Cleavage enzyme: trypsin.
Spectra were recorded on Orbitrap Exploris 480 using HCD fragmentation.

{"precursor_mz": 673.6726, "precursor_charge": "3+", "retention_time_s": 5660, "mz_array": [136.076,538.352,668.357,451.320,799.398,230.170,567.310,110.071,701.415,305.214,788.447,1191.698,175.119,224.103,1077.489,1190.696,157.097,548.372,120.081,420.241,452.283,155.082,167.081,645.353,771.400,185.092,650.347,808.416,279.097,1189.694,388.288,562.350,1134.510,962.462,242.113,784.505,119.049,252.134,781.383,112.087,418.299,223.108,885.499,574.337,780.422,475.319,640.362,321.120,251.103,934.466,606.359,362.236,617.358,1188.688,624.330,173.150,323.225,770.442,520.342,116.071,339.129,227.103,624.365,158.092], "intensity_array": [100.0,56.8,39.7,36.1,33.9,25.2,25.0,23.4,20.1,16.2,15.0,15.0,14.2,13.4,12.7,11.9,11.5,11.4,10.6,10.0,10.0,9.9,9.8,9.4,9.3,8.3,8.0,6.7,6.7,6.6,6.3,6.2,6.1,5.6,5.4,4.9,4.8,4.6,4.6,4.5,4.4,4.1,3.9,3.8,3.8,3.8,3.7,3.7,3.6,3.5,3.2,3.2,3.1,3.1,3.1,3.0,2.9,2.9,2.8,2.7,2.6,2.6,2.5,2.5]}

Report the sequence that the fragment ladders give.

From precursor m/z 673.6726 and charge 3+, the neutral mass comes to 2017.996 Da.

y ladder as read from the C-terminus, with water plus a proton (19.018) as the base:
y1 451.320: +432.302 = K(+304.21)
y2 538.352: +87.032 = S
y3 701.415: +163.063 = Y
y4 788.447: +87.032 = S
y5 885.499: +97.052 = P
Last y ion to whole peptide (MH+): 1133.50 = a gap, left open

b series | from N-terminus | start H+ (1.007):
b1 452.283: +451.276 = F with the terminal +304.21
b2 567.310: +115.027 = D
b3 668.357: +101.047 = T
b4 799.398: +131.041 = M
b5 962.462: +163.064 = Y
b6 1077.489: +115.027 = D
b7 1134.510: +57.021 = G

We match the spectrum to [TMTpro]-FDTMYDGPSYSK[TMTpro], calculated mass 2017.995 Da.

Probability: 0.99
Peak identities: 120.081 imm F | 136.076 imm Y | 155.082 GP internal | 157.097 PS-CO internal | 167.081 PS-H2O internal | 185.092 PS internal | 223.108 SY-CO internal | 224.103 GPS-H2O internal | 242.113 GPS internal | 251.103 SY internal | 279.097 YD internal | 305.214 tag ion | 451.320 y1 | 452.283 b1 | 520.342 y2-H2O | 538.352 y2 | 567.310 b2 | 640.362 a3 | 650.347 b3-H2O | 668.357 b3 | 701.415 y3 | 770.442 y4-H2O | 771.400 a4 | 781.383 b4-H2O | 788.447 y4 | 799.398 b4 | 885.499 y5 | 934.466 a5 | 962.462 b5 | 1077.489 b6 | 1134.510 b7